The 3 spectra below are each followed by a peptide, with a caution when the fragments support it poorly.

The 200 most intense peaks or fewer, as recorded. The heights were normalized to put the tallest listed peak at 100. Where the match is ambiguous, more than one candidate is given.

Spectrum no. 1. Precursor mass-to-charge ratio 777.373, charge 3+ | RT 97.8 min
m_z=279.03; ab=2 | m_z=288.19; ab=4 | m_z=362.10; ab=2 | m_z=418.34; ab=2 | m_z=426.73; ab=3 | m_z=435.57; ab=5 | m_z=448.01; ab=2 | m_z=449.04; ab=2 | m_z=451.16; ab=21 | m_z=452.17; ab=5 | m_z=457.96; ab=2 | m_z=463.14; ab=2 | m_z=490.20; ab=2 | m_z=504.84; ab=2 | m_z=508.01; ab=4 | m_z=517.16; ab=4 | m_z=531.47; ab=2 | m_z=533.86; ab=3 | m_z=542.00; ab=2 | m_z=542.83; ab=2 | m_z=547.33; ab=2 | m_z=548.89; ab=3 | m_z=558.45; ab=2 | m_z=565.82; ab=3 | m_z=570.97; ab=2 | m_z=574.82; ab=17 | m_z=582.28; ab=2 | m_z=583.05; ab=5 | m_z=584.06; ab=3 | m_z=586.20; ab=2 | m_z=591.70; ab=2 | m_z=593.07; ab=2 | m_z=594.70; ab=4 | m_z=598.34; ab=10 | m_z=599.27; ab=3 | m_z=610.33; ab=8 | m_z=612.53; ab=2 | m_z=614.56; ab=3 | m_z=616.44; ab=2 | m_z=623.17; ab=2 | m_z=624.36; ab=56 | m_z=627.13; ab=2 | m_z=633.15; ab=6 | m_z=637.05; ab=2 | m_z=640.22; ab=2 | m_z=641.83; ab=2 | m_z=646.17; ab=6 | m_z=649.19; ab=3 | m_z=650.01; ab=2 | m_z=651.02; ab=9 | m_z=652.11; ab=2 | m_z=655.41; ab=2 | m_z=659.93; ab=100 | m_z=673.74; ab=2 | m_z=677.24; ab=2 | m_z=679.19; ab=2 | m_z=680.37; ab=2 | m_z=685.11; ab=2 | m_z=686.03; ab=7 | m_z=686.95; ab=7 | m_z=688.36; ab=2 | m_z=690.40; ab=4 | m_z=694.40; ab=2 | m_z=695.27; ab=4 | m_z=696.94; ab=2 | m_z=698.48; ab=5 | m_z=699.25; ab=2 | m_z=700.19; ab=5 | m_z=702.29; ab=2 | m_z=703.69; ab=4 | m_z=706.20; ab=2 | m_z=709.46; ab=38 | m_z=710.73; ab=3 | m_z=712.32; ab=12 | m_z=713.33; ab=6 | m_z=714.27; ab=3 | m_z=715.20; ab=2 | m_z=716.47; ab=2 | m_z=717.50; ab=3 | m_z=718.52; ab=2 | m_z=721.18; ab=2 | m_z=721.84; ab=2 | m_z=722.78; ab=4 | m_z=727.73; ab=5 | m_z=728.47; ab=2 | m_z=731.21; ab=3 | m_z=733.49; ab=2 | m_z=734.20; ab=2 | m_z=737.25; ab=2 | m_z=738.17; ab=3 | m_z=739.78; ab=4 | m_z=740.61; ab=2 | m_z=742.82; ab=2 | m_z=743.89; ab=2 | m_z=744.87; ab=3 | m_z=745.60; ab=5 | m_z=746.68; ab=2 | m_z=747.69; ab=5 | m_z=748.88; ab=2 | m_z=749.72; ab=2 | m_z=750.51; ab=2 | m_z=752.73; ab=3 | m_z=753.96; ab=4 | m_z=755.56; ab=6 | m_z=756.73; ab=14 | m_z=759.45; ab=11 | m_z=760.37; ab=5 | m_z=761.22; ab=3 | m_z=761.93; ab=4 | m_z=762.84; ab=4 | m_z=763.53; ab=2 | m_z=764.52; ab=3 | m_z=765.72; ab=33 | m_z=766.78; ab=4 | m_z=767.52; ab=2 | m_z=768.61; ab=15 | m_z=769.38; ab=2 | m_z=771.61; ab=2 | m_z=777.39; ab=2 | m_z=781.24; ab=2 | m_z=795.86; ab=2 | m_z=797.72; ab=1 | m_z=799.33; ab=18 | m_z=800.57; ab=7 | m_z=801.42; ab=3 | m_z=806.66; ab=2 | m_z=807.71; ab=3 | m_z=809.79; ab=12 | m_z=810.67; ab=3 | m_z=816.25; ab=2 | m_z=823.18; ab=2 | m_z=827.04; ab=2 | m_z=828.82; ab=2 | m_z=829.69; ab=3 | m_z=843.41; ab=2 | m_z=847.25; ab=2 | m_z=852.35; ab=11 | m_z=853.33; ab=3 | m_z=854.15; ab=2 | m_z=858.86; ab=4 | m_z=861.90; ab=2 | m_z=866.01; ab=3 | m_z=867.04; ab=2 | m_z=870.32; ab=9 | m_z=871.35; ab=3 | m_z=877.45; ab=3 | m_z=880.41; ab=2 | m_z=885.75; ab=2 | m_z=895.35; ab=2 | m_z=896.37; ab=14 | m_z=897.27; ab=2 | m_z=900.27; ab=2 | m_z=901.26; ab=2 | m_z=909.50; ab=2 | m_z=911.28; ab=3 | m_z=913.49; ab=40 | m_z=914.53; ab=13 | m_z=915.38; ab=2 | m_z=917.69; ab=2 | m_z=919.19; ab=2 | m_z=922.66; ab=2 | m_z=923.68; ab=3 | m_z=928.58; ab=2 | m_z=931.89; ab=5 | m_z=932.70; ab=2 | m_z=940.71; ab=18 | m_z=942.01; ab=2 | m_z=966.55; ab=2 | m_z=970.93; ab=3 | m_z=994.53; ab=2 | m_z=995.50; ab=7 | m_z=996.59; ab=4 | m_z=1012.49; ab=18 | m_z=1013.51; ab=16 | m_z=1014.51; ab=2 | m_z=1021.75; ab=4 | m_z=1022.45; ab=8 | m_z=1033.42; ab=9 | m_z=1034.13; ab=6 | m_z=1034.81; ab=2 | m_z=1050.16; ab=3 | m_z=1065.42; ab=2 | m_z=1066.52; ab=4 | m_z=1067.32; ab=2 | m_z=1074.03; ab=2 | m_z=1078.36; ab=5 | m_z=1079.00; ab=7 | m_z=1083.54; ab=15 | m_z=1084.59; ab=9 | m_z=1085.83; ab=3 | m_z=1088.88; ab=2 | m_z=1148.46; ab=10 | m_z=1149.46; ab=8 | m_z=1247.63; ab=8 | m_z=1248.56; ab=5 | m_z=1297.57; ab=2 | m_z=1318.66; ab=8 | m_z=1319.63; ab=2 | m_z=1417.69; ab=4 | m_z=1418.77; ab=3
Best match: [+304.2071]-GQGC[+47.9847]TAYDVAVNSNFYLR
ID confidence: 35%
Alternative assignments: another sequence or form - 65%
Peak identities: y2 = 288.19 | y3 = 451.16 | y4 = 598.34 | y5 = 712.32 | y7 = 913.49 | y8 = 1012.49 | y9 = 1083.54 | b2 = 490.20 | b6 = 870.32 | b7 = 1033.42 | b8 = 1148.46 | b8^2 = 574.82 | b9 = 1247.63 | b9^2 = 624.36 | b10 = 1318.66 | b10^2 = 659.93 | b11 = 1417.69 | b11^2 = 709.46 | b13^2 = 809.79 | b15^2 = 940.71 | y7-17 = 896.37 | b6-18 = 852.35 | b10-18^2 = 651.02 | b5 or y6 = 799.33 | y3+i = 452.17 | y4+i = 599.27 | y5+i = 713.33 | b6+i = 871.35 | y7-17+i = 897.27 | y7+i = 914.53 | y9+i = 1084.59 | b8+i = 1149.46 | b9+i = 1248.56 | b10+i = 1319.63 | b11+i = 1418.77

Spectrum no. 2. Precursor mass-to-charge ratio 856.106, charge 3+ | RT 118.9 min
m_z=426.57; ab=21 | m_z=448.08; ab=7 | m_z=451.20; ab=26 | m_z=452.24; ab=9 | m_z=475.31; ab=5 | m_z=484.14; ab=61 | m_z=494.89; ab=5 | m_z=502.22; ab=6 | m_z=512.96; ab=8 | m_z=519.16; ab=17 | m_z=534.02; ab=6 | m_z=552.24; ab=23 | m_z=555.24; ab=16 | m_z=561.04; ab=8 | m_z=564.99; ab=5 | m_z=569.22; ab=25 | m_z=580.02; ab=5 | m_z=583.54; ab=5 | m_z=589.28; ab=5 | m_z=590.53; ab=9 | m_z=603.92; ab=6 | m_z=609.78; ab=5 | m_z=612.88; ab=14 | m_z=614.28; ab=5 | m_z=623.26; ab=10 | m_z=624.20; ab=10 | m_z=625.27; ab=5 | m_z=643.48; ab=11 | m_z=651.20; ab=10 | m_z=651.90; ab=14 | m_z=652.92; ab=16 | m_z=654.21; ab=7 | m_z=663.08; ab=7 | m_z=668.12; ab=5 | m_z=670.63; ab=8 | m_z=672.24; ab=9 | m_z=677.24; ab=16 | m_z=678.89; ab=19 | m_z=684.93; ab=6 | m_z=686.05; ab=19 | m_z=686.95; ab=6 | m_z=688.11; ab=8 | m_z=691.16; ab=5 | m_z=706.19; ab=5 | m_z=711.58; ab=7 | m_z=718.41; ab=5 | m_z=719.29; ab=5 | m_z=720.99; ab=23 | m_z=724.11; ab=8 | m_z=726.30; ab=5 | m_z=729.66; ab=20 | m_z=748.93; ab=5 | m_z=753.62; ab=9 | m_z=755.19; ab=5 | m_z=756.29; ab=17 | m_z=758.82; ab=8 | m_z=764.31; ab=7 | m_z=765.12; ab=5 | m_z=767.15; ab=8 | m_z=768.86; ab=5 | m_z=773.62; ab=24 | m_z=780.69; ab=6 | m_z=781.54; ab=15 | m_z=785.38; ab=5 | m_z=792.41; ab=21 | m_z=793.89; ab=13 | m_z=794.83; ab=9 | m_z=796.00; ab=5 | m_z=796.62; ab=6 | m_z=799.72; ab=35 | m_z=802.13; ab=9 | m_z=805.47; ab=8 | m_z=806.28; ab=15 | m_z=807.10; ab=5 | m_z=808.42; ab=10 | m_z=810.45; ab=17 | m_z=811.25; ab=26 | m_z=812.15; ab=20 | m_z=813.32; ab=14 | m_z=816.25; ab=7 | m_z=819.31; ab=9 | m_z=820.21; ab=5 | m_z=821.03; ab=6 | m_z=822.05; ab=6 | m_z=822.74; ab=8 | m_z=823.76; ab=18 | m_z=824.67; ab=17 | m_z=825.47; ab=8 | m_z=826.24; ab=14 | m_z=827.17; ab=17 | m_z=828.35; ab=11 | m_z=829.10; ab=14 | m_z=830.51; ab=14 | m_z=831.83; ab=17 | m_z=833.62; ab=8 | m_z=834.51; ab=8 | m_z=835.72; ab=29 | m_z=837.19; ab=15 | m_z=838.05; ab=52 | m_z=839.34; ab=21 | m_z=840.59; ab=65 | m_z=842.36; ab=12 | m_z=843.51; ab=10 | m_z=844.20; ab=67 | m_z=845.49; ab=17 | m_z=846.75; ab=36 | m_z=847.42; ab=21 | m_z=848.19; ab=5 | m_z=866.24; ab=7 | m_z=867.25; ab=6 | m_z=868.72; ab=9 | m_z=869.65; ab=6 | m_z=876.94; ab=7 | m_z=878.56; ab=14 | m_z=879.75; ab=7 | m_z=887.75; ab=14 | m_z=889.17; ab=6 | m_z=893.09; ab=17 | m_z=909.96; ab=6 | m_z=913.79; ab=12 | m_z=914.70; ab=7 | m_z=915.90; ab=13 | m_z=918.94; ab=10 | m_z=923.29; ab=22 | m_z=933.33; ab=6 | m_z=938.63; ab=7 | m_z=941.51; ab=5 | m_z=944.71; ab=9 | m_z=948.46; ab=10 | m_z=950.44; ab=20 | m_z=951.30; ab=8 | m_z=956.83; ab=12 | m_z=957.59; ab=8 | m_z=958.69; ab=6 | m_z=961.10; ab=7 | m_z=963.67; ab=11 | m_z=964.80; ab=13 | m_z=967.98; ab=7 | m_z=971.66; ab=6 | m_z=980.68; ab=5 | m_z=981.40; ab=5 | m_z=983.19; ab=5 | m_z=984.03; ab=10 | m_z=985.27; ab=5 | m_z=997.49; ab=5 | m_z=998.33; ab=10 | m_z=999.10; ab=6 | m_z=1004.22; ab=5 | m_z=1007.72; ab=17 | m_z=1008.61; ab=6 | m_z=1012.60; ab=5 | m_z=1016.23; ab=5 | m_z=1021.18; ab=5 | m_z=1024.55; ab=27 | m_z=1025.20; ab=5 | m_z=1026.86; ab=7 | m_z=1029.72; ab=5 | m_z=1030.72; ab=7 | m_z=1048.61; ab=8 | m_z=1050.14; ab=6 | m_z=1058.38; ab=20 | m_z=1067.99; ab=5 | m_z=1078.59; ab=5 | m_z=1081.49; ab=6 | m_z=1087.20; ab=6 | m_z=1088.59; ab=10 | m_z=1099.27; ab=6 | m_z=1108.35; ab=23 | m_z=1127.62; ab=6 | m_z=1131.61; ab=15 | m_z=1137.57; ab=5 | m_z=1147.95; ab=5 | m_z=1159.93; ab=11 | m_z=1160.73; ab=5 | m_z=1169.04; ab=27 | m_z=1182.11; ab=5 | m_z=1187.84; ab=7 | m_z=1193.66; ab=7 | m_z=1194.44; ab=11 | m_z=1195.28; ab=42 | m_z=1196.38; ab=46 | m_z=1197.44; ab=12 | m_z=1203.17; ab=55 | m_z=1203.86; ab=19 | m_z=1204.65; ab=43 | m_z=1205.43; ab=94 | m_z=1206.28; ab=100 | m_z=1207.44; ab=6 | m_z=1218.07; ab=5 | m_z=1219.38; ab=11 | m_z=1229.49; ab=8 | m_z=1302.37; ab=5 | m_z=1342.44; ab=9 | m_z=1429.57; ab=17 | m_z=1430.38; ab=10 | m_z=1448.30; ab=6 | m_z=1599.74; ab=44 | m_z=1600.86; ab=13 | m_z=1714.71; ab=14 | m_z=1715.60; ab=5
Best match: (tmtpro)-K(tmtpro)DDGISFSSQTAW(ox)AGSER
ID confidence: 75%
Alternative assignments: another sequence or form - 25%
Peak identities: y4 = 448.08 | y5 = 519.16 | y7 = 792.41 | y8 = 893.09 | y10 = 1108.35 | y11 = 1195.28 | y12 = 1342.44 | y13 = 1429.57 | y15 = 1599.74 | y16 = 1714.71 | b3^2 = 484.14 | b5 = 1137.57 | b5^2 = 569.22 | b6^2 = 612.88 | b9^2 = 773.62 | b11^2 = 887.75 | b12^2 = 923.29 | b15^2 = 1088.59 | b17^2 = 1196.38 | b3-17 = 950.44 | b4 or b13^2 = 1024.55 | b3-17+i = 951.30 | y13+i = 1430.38 | y15+i = 1600.86 | y16+i = 1715.60

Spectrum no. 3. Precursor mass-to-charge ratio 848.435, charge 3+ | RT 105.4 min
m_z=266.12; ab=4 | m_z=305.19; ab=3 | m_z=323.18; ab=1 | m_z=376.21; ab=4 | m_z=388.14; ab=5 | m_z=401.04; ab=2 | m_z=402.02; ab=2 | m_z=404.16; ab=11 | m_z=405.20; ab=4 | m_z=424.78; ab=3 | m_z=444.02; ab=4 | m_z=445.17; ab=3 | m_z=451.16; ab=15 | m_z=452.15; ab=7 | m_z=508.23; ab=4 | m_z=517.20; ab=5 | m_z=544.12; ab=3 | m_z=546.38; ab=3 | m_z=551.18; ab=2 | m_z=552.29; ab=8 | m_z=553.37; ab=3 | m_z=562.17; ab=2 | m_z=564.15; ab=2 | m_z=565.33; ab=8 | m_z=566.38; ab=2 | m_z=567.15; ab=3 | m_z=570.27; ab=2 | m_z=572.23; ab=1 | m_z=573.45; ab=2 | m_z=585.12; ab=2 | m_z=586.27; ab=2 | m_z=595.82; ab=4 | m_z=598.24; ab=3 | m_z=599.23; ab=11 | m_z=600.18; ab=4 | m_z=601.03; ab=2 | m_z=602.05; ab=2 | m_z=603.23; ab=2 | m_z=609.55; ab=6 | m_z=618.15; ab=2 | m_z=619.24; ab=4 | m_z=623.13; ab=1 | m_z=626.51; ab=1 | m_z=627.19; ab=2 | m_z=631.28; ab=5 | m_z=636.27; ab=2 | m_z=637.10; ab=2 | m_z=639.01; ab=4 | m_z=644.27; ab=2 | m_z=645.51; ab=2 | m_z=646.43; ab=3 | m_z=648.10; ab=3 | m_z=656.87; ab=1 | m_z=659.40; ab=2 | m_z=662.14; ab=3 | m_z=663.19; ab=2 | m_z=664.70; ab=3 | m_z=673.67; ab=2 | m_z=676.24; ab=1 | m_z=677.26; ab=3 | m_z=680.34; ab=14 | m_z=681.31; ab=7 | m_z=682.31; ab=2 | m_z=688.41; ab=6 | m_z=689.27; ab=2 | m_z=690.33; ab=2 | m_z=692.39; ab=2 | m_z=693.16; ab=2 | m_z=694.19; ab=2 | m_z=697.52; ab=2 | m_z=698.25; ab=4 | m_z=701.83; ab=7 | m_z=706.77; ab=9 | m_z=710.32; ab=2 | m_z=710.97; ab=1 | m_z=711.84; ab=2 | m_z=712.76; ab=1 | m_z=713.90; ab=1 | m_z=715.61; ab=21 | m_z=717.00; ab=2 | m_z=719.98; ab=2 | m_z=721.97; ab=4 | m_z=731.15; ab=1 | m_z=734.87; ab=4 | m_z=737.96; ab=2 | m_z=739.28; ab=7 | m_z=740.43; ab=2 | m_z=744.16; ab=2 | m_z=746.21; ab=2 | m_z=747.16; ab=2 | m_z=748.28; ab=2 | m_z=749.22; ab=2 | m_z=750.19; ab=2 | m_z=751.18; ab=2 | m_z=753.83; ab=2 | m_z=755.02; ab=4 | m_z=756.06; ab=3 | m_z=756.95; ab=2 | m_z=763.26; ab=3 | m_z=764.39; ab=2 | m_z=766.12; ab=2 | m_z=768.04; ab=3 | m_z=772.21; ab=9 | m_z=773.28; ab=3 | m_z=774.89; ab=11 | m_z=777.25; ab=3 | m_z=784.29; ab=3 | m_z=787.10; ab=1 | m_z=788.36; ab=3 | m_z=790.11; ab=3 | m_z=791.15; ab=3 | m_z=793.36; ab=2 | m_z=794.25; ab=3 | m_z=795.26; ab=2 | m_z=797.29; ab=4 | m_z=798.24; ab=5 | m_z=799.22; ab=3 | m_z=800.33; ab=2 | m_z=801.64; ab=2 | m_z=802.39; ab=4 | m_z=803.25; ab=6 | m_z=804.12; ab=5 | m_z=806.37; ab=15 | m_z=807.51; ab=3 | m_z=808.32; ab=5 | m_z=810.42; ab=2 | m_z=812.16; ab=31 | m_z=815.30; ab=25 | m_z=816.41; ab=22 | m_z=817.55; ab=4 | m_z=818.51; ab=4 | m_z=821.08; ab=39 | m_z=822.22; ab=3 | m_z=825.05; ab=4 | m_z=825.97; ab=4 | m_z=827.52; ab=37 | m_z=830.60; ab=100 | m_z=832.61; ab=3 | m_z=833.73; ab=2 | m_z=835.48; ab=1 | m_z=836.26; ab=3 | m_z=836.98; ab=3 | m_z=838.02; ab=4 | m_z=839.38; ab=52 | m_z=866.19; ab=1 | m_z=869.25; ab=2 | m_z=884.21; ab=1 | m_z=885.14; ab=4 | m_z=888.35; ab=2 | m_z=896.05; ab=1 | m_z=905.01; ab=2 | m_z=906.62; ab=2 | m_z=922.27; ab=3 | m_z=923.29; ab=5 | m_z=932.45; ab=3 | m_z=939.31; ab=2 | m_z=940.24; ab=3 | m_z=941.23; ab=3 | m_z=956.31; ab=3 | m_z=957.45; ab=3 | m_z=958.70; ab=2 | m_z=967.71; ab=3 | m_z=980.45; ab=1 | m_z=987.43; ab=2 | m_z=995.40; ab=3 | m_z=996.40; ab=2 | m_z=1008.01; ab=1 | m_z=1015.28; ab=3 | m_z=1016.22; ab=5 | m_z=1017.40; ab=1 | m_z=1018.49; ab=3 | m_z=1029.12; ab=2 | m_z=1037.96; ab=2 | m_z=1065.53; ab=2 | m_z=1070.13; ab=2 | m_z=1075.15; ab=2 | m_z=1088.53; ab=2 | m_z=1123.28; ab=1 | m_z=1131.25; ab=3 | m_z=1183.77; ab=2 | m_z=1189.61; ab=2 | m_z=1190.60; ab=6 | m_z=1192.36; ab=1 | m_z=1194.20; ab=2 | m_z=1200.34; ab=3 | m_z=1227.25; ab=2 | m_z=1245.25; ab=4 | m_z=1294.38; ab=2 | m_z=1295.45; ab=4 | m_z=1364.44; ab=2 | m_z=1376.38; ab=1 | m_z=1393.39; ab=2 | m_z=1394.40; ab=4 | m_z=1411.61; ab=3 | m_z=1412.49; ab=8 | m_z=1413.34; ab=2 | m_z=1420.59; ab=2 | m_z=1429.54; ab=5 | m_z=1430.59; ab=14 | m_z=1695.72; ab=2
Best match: (tmtpro)-NAASQ(deam)QDAVTEGAM(ox)PAATGK(tmtpro)
ID confidence: 55%
Alternative assignments: (tmtpro)-N(deam)AASQQDAVTEGAM(ox)PAATGK(tmtpro) - 20%; (tmtpro)-NAASQQ(deam)DAVTEGAM(ox)PAATGK(tmtpro) - 20%
Localization is not certain.
Peak identities (first sequence): y1 = 451.16 | y2 = 508.23 | y4 = 680.34 | y7 = 995.40 | b5 = 777.25 | b9 = 1190.60 | b13^2 = 774.89 | b14-18^2 = 839.38 | y4+i = 681.31 | y7+i = 996.40

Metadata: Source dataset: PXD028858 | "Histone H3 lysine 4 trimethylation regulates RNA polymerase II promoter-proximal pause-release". Source organism: Mus musculus. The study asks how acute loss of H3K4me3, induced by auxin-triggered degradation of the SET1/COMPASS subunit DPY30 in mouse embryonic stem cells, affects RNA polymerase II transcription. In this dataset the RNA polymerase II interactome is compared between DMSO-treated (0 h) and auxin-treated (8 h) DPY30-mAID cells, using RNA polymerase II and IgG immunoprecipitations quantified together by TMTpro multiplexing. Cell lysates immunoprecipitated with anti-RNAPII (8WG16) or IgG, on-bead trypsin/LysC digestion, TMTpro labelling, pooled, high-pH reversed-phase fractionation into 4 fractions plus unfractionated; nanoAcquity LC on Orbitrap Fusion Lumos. Sample conditions: strain: E14 embryonic stem cells, DPY30-mAID; material: cells; extract: immunoprecipitate; mixed conditions: vehicle (DMSO) 0 h and auxin 8 h; anti-RNA polymerase II and IgG control pull-downs. Enzymatic digestion was performed using trypsin. The peptide ions were fragmented by CID; the mass spectrometer was Orbitrap Fusion Lumos. Low-resolution MS/MS; allow 0.5 m/z on fragment masses.